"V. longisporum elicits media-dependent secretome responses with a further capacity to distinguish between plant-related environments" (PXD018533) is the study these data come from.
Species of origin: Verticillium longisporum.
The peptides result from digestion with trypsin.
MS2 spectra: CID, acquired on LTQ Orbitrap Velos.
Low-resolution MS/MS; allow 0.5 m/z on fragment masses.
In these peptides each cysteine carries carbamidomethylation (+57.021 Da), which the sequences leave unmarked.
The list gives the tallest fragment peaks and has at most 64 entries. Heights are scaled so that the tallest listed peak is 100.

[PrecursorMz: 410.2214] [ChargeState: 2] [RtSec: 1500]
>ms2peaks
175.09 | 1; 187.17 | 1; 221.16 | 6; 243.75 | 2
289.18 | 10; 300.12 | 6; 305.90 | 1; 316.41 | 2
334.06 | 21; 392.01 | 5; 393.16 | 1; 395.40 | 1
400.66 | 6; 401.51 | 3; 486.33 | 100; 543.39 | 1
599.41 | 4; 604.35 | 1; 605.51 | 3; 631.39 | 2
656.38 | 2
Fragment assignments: 221.16 b2, 243.75 y4^2, 300.12 y5^2, 334.06 b3, 486.33 y4, 599.41 y5
Candidates:
1. YGIPVDR | near certain, 98%
Calculated monoisotopic mass: 818.4287 Da | Error: -0.5 ppm | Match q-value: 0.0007 | Stretches of unproven order: Y1-G2, P4-R7